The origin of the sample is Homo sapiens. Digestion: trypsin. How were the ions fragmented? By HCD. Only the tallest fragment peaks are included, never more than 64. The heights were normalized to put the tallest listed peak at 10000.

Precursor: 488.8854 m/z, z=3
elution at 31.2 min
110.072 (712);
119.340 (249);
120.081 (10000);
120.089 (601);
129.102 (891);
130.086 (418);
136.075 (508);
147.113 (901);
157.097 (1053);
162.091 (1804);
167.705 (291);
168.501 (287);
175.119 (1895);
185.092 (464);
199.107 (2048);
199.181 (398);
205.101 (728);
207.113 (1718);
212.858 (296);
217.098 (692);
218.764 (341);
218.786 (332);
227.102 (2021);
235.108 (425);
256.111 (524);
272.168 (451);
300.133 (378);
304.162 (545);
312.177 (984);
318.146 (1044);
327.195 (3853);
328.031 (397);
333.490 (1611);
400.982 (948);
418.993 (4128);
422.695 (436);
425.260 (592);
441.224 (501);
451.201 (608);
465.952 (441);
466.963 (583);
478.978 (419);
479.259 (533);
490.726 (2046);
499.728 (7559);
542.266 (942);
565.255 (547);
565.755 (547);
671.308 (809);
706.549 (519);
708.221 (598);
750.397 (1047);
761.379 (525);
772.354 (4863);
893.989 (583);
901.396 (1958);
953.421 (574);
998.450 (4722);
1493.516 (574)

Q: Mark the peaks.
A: 110.072 Imm-H; 120.081 Imm-F; 175.119 y1; 199.107 int. PE-CO; 207.113 a2; 217.098 b2-H2O; 227.102 int. PE; 235.108 b2; 304.162 y2; 318.146 b3-H2O; 441.224 y3; 451.201 y7^2; 490.726 y8-H2O^2; 499.728 y8^2; 542.266 y4; 565.255 y9^2; 565.755 y9^2 13C; 671.308 y5; 772.354 y6; 901.396 y7; 998.450 y8

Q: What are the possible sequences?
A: FSTMPETETHER
Match probability: 0.99

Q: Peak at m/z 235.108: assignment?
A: The peak at m/z 235.108 comes from b2, that is, the first 2 residues (FS), charge 1+.

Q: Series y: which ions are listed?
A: y1, y2, y3, y4, y5, y6, y7, y8 and y9.